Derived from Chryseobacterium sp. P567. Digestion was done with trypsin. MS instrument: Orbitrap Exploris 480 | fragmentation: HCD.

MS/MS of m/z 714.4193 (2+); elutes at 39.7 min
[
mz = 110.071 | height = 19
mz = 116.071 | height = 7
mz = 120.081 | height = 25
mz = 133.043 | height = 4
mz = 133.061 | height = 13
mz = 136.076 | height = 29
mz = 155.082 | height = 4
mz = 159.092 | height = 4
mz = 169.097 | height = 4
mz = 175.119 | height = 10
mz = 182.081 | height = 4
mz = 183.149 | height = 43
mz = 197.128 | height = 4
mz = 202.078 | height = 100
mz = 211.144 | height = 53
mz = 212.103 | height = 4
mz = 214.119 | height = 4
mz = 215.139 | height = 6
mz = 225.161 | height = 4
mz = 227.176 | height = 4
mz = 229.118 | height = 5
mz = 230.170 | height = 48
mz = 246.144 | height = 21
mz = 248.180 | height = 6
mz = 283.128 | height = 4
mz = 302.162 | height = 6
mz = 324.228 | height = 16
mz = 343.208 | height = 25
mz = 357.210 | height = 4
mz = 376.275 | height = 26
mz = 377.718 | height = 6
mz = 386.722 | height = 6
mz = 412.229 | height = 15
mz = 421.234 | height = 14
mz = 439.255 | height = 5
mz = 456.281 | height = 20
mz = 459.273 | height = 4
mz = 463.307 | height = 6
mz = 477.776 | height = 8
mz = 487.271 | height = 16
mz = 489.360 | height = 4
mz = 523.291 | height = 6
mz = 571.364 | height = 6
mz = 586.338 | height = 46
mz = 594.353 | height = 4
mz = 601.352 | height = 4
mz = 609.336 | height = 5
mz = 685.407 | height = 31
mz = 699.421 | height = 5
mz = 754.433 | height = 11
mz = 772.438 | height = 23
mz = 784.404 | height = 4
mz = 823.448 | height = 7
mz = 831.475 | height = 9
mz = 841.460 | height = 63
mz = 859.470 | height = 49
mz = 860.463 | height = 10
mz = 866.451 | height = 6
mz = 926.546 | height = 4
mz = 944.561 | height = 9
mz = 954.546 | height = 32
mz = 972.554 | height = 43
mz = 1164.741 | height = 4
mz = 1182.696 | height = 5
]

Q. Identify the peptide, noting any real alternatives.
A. (+229.16)-EGAVVSSLPLIN 0.99

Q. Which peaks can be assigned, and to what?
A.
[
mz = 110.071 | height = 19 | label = ?
mz = 116.071 | height = 7 | label = ?
mz = 120.081 | height = 25 | label = ?
mz = 133.043 | height = 4 | label = ?
mz = 133.061 | height = 13 | label = y1
mz = 136.076 | height = 29 | label = ?
mz = 155.082 | height = 4 | label = ?
mz = 159.092 | height = 4 | label = ?
mz = 169.097 | height = 4 | label = ?
mz = 175.119 | height = 10 | label = ?
mz = 182.081 | height = 4 | label = ?
mz = 183.149 | height = 43 | label = ?
mz = 197.128 | height = 4 | label = ?
mz = 202.078 | height = 100 | label = ?
mz = 211.144 | height = 53 | label = ?
mz = 212.103 | height = 4 | label = ?
mz = 214.119 | height = 4 | label = ?
mz = 215.139 | height = 6 | label = ?
mz = 225.161 | height = 4 | label = ?
mz = 227.176 | height = 4 | label = ?
mz = 229.118 | height = 5 | label = y2-NH3
mz = 230.170 | height = 48 | label = intact tag
mz = 246.144 | height = 21 | label = y2
mz = 248.180 | height = 6 | label = ?
mz = 283.128 | height = 4 | label = ?
mz = 302.162 | height = 6 | label = ?
mz = 324.228 | height = 16 | label = int. LPL
mz = 343.208 | height = 25 | label = ?
mz = 357.210 | height = 4 | label = int. AVVS
mz = 376.275 | height = 26 | label = ?
mz = 377.718 | height = 6 | label = ?
mz = 386.722 | height = 6 | label = ?
mz = 412.229 | height = 15 | label = ?
mz = 421.234 | height = 14 | label = ?
mz = 439.255 | height = 5 | label = y4-NH3
mz = 456.281 | height = 20 | label = y4
mz = 459.273 | height = 4 | label = a3
mz = 463.307 | height = 6 | label = ?
mz = 477.776 | height = 8 | label = ?
mz = 487.271 | height = 16 | label = b3
mz = 489.360 | height = 4 | label = ?
mz = 523.291 | height = 6 | label = ?
mz = 571.364 | height = 6 | label = ?
mz = 586.338 | height = 46 | label = b4
mz = 594.353 | height = 4 | label = ?
mz = 601.352 | height = 4 | label = ?
mz = 609.336 | height = 5 | label = ?
mz = 685.407 | height = 31 | label = b5
mz = 699.421 | height = 5 | label = ?
mz = 754.433 | height = 11 | label = b6-H2O
mz = 772.438 | height = 23 | label = b6
mz = 784.404 | height = 4 | label = ?
mz = 823.448 | height = 7 | label = ?
mz = 831.475 | height = 9 | label = a7
mz = 841.460 | height = 63 | label = b7-H2O
mz = 859.470 | height = 49 | label = b7
mz = 860.463 | height = 10 | label = ?
mz = 866.451 | height = 6 | label = ?
mz = 926.546 | height = 4 | label = ?
mz = 944.561 | height = 9 | label = a8
mz = 954.546 | height = 32 | label = b8-H2O
mz = 972.554 | height = 43 | label = b8
mz = 1164.741 | height = 4 | label = ?
mz = 1182.696 | height = 5 | label = b10
]